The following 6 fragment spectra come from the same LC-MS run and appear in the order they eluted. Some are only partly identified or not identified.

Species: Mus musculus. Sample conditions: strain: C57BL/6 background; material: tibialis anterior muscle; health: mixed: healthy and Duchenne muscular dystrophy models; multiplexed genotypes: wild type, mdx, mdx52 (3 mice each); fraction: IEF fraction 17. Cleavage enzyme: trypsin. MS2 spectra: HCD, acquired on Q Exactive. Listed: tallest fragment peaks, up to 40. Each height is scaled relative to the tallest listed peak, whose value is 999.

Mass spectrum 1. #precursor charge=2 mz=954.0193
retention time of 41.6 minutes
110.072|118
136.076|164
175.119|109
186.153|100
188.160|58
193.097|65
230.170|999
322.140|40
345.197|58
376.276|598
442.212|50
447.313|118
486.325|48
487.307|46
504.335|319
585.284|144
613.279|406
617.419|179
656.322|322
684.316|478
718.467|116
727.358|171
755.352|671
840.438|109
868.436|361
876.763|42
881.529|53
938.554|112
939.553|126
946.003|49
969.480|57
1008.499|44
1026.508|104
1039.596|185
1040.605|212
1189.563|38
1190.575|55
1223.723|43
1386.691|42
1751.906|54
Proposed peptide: [TMT6plex]-DD[Dehydrated]GNAAITGYTIQK[TMT6plex] (85%)
Precursor error: +2.0 ppm
Backbone bonds with an ion: 12 of 13
Taxon: Mus musculus
Assignments: 230.170 [whole tag] | 755.352 [b6] | 376.276 [y1] | 684.316 [b5] | 613.279 [b4] | 868.436 [b7] | 656.322 [a5] | 504.335 [y2] | 1040.605 [y7 iso1] | 1039.596 [y7] | 617.419 [y3] | 727.358 [a6] | 136.076 [imm(Y)] | 585.284 [a4] | 939.553 [y6 iso1] | 718.467 [y4] | 938.554 [y6] | 840.438 [a7] | 1026.508 [b9] | 345.197 [b1] | 969.480 [b8] | 1190.575 [b10 iso1] | 881.529 [y5] | 442.212 [b2] | 486.325 [y2-H2O] | 487.307 [y2-NH3] | 1008.499 [b9-H2O] | 1223.723 [y9] | 322.140 [TGY internal] | 1189.563 [b10]

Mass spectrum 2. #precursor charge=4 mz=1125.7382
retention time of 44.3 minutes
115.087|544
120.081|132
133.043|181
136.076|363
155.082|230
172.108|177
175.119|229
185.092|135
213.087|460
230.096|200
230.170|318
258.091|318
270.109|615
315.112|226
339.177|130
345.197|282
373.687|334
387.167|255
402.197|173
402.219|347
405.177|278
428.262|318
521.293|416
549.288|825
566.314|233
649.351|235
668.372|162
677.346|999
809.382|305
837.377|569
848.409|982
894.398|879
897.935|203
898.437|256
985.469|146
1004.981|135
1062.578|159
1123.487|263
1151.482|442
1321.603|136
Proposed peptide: [TMT6plex]-DGFQC[Carbamidomethyl]GPC[Carbamidomethyl]PDGYTGN[Deamidated]GITC[Carbamidomethyl]SDVDEC[Carbamidomethyl]K[TMT6plex]YHPC[Carbamidomethyl]YPGVR via the M+2 peak (85%)
Backbone bonds with an ion: 14 of 34
Taxon: Mus musculus
Assignments: 677.346 [b4] | 848.409 [y7] | 894.398 [b6] | 549.288 [b3] | 270.109 [PDG internal] | 837.377 [b5] | 213.087 [PD internal] | 1151.482 [b8] | 521.293 [a3] | 136.076 [imm(Y)] | 402.219 [b2] | 258.091 [PC[Carbamidomethyl] internal] | 230.170 [whole tag] | 428.262 [y4] | 809.382 [a5] | 345.197 [b1] | 1123.487 [a8] | 898.437 [y12++ iso1] | 649.351 [a4] | 155.082 [GP internal] | 175.119 [y1] | 315.112 [C[Carbamidomethyl]GP internal] | 897.935 [y12++] | 230.096 [PC[Carbamidomethyl]-CO internal] | 133.043 [imm(C(cam))] | 985.469 [y8] | 1321.603 [y20++] | 1004.981 [y14++] | 185.092 [PD-CO internal] | 120.081 [imm(F)]

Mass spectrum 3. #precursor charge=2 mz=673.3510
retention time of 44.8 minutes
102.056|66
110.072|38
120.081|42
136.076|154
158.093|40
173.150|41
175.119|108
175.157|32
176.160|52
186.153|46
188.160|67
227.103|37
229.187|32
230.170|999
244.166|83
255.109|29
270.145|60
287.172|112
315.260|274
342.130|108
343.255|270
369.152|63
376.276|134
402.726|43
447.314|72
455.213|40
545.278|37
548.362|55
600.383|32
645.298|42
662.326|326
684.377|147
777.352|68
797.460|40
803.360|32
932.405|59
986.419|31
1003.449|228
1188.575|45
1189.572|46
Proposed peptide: [TMT6plex]-LPEDLYND[Dehydrated]R (90%)
Precursor error: -0.2 ppm
Backbone bonds with an ion: 5 of 8
Taxon: Mus musculus
Assignments: 230.170 [whole tag] | 662.326 [y5] | 315.260 [a1] | 343.255 [b1] | 1003.449 [y8] | 136.076 [imm(Y)] | 684.377 [b4] | 342.130 [PED internal] | 175.119 [y1] | 777.352 [y6] | 102.056 [imm(E)] | 369.152 [y3-NH3] | 645.298 [y5-NH3] | 797.460 [b5] | 455.213 [PEDL internal] | 158.093 [y1-NH3] | 227.103 [PE internal] | 986.419 [y8-NH3] | 255.109 [y2-NH3]

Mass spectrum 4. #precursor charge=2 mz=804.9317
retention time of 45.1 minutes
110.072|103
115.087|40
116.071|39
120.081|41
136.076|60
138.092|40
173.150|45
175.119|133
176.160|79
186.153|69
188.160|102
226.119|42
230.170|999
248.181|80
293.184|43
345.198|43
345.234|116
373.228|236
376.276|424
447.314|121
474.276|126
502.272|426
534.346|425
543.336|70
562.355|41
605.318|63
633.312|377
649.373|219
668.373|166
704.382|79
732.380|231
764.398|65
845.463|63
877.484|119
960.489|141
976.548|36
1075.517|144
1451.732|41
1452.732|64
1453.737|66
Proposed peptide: [TMT6plex]-E[Methyl]EMVLDDSAK[TMT6plex] (90%)
Precursor error: +0.4 ppm
Backbone bonds with an ion: 9 of 9
Taxon: Mus musculus
Assignments: 230.170 [whole tag] | 502.272 [b2] | 534.346 [y3] | 376.276 [y1] | 633.312 [b3] | 373.228 [b1] | 732.380 [b4] | 649.373 [y4] | 1075.517 [b7] | 960.489 [b6] | 474.276 [a2] | 447.314 [y2] | 877.484 [y6] | 345.234 [a1] | 704.382 [a4] | 764.398 [y5] | 605.318 [a3] | 845.463 [b5] | 976.548 [y7]

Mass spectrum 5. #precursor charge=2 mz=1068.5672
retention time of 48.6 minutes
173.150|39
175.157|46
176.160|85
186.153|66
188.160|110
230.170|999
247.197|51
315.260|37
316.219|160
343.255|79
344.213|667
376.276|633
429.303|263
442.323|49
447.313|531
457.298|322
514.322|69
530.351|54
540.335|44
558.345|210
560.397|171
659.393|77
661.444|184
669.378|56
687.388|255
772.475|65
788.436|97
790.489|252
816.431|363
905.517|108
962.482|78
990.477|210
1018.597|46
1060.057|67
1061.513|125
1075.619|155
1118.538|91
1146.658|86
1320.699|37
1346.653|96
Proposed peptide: no peptide assigned

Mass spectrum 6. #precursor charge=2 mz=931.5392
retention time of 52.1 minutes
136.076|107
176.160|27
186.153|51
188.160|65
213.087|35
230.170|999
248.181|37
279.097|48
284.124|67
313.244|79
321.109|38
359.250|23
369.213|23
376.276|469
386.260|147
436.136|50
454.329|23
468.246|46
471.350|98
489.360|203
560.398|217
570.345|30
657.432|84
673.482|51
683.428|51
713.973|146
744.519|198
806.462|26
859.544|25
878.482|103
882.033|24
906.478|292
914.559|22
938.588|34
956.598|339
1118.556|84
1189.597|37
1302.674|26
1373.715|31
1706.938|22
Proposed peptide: [TMT6plex]-GYDLK[Succinyl]PDAIAIK[TMT6plex] (85%)
Precursor error: +1.9 ppm
Backbone bonds with an ion: 7 of 11
Taxon: Mus musculus
Assignments: 230.170 [whole tag] | 376.276 [y1] | 956.598 [y7] | 906.478 [b5] | 560.398 [y3] | 489.360 [y2] | 744.519 [y5] | 136.076 [imm(Y)] | 878.482 [a5] | 471.350 [y2-H2O] | 1118.556 [b7] | 284.124 [PDA internal] | 673.482 [y4] | 279.097 [YD internal] | 468.246 [PDAIA internal] | 1189.597 [b8] | 213.087 [PD internal] | 938.588 [y7-H2O] | 1373.715 [b10] | 1302.674 [b9] | 859.544 [y6] | 359.250 [y1-NH3]